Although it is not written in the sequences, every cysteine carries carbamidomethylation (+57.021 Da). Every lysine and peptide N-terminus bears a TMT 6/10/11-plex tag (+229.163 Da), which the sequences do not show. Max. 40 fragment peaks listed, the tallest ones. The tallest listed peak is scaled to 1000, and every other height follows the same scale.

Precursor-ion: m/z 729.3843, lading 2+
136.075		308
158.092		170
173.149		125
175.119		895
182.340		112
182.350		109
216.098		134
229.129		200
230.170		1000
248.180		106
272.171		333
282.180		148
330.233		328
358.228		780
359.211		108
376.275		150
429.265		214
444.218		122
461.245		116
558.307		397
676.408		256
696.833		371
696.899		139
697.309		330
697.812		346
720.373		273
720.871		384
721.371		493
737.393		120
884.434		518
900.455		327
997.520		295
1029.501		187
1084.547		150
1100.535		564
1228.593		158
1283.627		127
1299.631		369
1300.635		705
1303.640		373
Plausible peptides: {"QAEYYISQAR": "99%"}
Modifications: only the fixed ones | Mass error: +1.9 ppm | Share of listed intensity explained: 65% | Bond coverage: 8 of 9 | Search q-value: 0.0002
Peak assignments: 230.170 (whole tag) | 175.119 (y1) | 358.228 (b1) | 1100.535 (y9) | 884.434 (b5) | 721.371 (b4) | 558.307 (b3) | 720.871 (precursor-NH3(2+)) | 330.233 (a1) | 900.455 (y7) | 136.075 (imm Y) | 997.520 (b6) | 720.373 (precursor-H2O(2+)) | 429.265 (b2) | 229.129 (y2-NH3) | 1029.501 (y8) | 158.092 (y1-NH3) | 1084.547 (b7) | 216.098 (int(SQ)) | 444.218 (y4-NH3) | 737.393 (y6) | 461.245 (y4)

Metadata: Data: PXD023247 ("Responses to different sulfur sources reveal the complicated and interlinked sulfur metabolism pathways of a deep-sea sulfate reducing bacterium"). The material is from Oceanidesulfovibrio marinus. Sample conditions: run type: fraction series; strain: CS1; material: cells. The enzyme used for digestion was trypsin. Fragmentation: HCD; instrument: Q Exactive Plus.